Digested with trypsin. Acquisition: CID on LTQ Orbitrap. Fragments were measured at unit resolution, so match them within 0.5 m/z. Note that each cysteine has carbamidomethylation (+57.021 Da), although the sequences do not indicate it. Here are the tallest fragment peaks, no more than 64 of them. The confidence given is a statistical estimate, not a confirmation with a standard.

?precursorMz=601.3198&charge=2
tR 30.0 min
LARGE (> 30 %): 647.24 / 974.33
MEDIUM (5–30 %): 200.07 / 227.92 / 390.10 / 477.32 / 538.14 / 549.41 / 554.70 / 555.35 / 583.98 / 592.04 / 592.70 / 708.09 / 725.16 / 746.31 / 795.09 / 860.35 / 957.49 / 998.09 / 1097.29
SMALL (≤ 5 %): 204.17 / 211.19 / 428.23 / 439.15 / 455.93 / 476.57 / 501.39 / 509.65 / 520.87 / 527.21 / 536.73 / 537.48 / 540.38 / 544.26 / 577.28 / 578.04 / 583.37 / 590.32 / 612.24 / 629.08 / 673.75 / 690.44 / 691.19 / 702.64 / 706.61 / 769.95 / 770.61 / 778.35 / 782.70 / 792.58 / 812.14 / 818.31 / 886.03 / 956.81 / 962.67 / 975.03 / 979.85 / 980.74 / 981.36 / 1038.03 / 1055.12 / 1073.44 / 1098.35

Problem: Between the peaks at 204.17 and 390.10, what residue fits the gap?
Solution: Between the peaks lies a gap of 185.93, matching tryptophan (W), for which the residue mass is 186.08.

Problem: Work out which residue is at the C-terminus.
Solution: K (lysine).

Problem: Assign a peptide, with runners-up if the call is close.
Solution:
1. NINNVGISWGK - 0.99

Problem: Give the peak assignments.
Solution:
ion	m/z
a2	200.07
y2	204.17
b2	227.92
y3	390.10
b4-NH3	439.15
b4	455.93
y4	477.32
a5	527.21
b5-NH3	538.14
y10++	544.26
b5	555.35
y5	590.32
prec-H2O++	592.04
b6	612.24
y6	647.24
b7-NH3	708.09
b7	725.16
y7	746.31
b8	812.14
y8	860.35
y9-NH3	957.49
y9	974.33
b9-NH3	981.36

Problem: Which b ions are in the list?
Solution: b2, b4, b5, b6, b7 and b8.